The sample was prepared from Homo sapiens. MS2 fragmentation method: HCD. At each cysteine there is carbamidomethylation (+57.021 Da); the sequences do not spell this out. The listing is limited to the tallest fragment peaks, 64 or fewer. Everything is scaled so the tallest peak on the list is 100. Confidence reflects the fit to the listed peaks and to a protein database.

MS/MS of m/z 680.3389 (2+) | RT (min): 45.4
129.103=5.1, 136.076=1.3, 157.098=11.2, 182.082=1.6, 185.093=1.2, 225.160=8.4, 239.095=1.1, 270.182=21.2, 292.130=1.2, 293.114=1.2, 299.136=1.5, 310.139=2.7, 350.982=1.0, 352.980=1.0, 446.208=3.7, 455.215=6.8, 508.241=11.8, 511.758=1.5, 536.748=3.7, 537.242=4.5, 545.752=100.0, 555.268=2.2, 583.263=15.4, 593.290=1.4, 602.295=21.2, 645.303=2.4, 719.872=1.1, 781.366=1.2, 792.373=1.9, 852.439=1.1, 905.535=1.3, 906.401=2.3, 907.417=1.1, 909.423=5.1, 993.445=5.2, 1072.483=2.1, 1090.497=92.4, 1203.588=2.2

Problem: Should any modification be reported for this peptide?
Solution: Modifications to report: none.

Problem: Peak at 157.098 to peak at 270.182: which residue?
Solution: The observed gap, 113.084, agrees with the residue mass of leucine or isoleucine (L/I), 113.084.

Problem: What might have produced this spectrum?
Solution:
* GVIPSNFHPTQY | 99%

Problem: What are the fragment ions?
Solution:
- 182.082: y1
- 310.139: y2
- 508.241: y4
- 645.303: y5
- 792.373: y6
- 993.445: y8
- 1090.497: y9
- 545.752: y9²⁺
- 1203.588: y10
- 602.295: y10²⁺
- 157.098: b2
- 270.182: b3
- 852.439: b8
- 292.130: y2-H2O
- 293.114: y2-NH3
- 1072.483: y9-H2O
- 536.748: y9-H2O²⁺
- 537.242: y9-NH3²⁺
- 593.290: y10-H2O²⁺
- 129.103: a2
- 185.093: int(PS)
- 299.136: int(PSN)
- 446.208: int(PSNF)
- 583.263: int(PSNFH)
- 136.076: imm Y

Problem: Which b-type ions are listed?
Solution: b2, b3 and b8.

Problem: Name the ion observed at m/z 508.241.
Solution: m/z 508.241 = y4; the last 4 residues (PTQY), charge 1+.

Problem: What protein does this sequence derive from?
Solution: Trafficking protein particle complex subunit 8 (TRAPPC8, Q9Y2L5), residues 724 to 735.

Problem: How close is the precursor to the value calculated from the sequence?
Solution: theoretical_mz=680.3382; error=+1.0 ppm.